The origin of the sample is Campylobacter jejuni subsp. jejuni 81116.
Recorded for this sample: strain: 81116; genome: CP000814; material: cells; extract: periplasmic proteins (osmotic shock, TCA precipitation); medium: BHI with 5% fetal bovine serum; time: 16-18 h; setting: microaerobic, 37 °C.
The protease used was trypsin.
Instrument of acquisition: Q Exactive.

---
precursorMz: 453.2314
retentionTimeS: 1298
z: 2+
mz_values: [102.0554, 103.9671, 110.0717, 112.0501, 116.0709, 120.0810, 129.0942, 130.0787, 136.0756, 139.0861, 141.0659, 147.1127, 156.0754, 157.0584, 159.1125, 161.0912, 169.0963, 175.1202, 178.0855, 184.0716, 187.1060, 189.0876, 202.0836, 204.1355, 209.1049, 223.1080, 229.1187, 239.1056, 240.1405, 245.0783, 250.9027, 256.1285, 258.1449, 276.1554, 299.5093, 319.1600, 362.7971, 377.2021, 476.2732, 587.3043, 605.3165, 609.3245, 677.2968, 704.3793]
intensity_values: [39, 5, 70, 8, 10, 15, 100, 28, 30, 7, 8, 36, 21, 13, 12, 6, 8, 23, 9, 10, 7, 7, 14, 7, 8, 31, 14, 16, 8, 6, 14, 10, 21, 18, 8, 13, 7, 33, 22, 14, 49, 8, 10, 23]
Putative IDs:
- NSVEVTEK, 99%
Mods: none; Molecular formula: C37H64N10O16; Error: -2.1 ppm; Bond coverage: 6 of 7; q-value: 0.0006; Protein match: Flagellar hook protein FlgE (A0A1L1QK18); Location: 224-231; Taxon: Campylobacter jejuni; Precursor neutral mass: 904.448 Da
Ion assignments: 147.11 = y1; 276.16 = y2; 377.20 = y3; 476.27 = y4; 605.32 = y5; 704.38 = y6; 202.08 = b2; 258.14 = y2-H2O; 587.30 = y5-H2O; 184.07 = b2-H2O; 102.06 = E immonium